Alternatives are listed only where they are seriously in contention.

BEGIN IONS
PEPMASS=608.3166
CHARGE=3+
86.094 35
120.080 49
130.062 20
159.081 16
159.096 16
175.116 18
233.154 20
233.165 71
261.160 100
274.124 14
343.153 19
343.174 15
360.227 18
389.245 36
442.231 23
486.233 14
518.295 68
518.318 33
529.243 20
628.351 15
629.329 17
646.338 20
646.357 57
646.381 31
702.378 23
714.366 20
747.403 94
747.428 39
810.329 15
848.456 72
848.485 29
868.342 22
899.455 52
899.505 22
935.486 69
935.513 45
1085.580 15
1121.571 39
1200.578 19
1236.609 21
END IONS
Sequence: LFVGGLDWSTTQETLR, 0.99
PTMs: none
Calculated mass: 1821.9261 Da
Share of listed intensity explained: 60%
Protein: DAZ-associated protein 1 (DAZAP1, Q96EP5)
Organism: Homo sapiens
Precursor neutral mass: 1821.928 Da
Annotated peaks:
y1 +R	175.12
y3 +TL	389.25
y4 +E	518.30
y5 +Q	646.36
y6 +T	747.40
y7 +T	848.46
y8 +S	935.49
y9 +W	1121.57
y10 +D	1236.61
b2 +LF	261.16
b3 +V	360.23
b7	702.38
y5-H2O	628.35
y5-NH3	629.33
a2	233.17
imm L/I	86.09
imm F	120.08

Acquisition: The origin of the sample is Homo sapiens. Experimental condition: strain: TIG-120; material: dermal fibroblast cells. Cleaved with trypsin. Spectra from TripleTOF 5600.